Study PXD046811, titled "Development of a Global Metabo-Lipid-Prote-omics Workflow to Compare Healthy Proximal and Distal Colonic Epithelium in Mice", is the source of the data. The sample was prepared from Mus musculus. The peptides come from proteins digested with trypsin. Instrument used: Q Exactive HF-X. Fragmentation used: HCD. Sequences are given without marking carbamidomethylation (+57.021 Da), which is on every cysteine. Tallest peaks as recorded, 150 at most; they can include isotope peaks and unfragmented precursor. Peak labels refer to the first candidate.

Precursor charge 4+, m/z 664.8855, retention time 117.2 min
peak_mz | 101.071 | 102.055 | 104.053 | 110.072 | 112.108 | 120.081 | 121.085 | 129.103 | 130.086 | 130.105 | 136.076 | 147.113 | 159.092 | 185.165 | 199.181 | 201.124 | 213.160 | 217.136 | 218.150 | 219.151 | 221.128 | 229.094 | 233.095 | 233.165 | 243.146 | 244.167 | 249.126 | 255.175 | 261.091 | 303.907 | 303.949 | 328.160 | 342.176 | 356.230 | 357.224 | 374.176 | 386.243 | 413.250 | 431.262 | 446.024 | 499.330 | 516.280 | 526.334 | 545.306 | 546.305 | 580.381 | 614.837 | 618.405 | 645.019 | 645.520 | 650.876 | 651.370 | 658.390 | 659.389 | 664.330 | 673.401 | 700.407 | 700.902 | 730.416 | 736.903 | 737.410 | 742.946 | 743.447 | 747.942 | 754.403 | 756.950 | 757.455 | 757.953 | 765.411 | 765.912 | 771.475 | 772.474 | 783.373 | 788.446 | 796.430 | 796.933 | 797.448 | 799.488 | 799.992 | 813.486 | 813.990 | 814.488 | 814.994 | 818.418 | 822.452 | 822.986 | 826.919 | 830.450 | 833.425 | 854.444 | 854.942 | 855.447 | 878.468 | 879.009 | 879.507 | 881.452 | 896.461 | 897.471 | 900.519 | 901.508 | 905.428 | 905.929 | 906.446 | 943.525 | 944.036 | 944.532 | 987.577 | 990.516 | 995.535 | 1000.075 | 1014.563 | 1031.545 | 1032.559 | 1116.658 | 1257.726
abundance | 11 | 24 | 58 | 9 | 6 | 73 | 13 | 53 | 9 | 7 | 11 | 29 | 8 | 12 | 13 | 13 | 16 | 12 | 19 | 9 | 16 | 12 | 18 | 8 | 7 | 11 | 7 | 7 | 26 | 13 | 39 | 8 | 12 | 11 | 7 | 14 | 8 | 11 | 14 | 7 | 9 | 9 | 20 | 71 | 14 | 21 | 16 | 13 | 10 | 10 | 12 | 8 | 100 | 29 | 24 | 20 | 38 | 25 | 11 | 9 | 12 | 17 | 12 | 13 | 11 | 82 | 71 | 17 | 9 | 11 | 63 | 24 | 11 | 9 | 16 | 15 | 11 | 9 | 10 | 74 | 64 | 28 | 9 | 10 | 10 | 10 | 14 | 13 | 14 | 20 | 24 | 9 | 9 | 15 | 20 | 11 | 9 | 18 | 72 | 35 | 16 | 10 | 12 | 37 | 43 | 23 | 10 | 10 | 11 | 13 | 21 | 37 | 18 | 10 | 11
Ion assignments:
m/z 147.113: y1
m/z 218.150: y2
m/z 431.262: y4
m/z 545.306: y5
m/z 658.390: y6
m/z 771.475: y7
m/z 386.243: y7(2+)
m/z 900.519: y8
m/z 1031.545: y9
m/z 516.280: y9(2+)
m/z 1257.726: y11
m/z 243.146: b3
m/z 356.230: b4
m/z 413.250: b5
m/z 526.334: b6
m/z 673.401: b7
m/z 730.416: b8
m/z 1014.563: b12
m/z 650.876: b15(2+)
m/z 700.407: b16(2+)
m/z 756.950: b17(2+)
m/z 813.486: b18(2+)
m/z 879.009: b19(2+)
m/z 943.525: b20(2+)
m/z 1000.075: b21(2+)
m/z 129.103: y1-H2O
m/z 130.086: y1-NH3
m/z 201.124: y2-NH3
m/z 747.942: b17-H2O(2+)
m/z 185.165: internal-VL-CO
m/z 213.160: internal-VL
m/z 229.094: internal-NN
m/z 233.095: internal-ME-CO
m/z 261.091: internal-ME
m/z 328.160: internal-NNV
m/z 342.176: internal-INN
m/z 374.176: internal-IME
m/z 102.055: imm(E)
m/z 104.053: imm(M)
m/z 120.081: imm(F)
m/z 121.085: imm(F) M+1
m/z 130.105: y1-H2O M+1
m/z 546.305: y5 M+1
m/z 659.389: y6 M+1
m/z 700.902: b16(2+) M+1
m/z 757.455: b17(2+) M+1
m/z 757.953: b17(2+) M+2
m/z 772.474: y7 M+1
m/z 813.990: b18(2+) M+1
m/z 814.488: b18(2+) M+2
m/z 814.994: b18(2+) M+3
m/z 879.507: b19(2+) M+1
Best hit: GGKIGLFGGAGVGKTVLIMELINNVAK
Conf.: secure, 99%
Modified residues: none; Molecular formula: C120H206N32O33S; Mass error: -0.6 ppm; Intensity explained: 64%; Bond coverage: 18 of 26; Protein: ATP synthase F(1) complex catalytic subunit beta, mitochondrial (Atp5f1b, P56480); Residues: 199-225